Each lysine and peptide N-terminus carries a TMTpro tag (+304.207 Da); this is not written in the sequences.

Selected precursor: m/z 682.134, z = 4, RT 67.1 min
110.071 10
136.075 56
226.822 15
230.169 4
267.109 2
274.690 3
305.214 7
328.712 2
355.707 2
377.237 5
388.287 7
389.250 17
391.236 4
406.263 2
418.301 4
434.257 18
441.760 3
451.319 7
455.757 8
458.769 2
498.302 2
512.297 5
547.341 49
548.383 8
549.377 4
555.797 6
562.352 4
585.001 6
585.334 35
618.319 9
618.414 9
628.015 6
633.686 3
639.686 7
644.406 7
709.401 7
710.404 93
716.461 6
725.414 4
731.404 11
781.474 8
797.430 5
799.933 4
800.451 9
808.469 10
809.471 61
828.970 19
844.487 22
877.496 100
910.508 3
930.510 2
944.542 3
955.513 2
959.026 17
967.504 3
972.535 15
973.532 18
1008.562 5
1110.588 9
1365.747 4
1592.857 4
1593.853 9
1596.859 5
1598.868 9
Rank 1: ELYVYPGGKHELINDTIR
P(correct): 99%
Next best: none
Chemical formula: C112[13C]14H199N27[15N]4O35 | Theoretical neutral mass: 2724.5096 Da | Bond coverage: 12 of 17 | Source protein: Serine aminopeptidase S33 domain-containing protein (Bd3128, Q6MIM6) | Measured neutral mass: 2724.507 Da | Residues the ladder does not order: G7-K9, N14-D15, T16-R18
Peak identities:
110.07 Imm-H
136.08 Imm-Y
267.11 internal HE
305.21 whole tag
389.25 y3
406.26 a1
434.26 b1
547.34 b2
555.80 y9++
585.00 b10+++
585.33 y13+++
618.32 y5
628.02 b11+++
639.69 y14+++
644.41 internal PGGK
710.40 b3
731.40 y6
781.47 a4
808.47 b9++
809.47 b4
828.97 y12++
844.49 y7
877.50 y13++
910.51 internal PGGKHE
944.54 a5
955.51 y8-H2O
959.03 y14++
972.54 b5
973.53 y8
1008.56 y15++
1110.59 y9

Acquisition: This sample is of Bdellovibrio bacteriovorus HD100 origin. Proteins were subjected to digestion with trypsin. Acquisition was done on Orbitrap Fusion Lumos.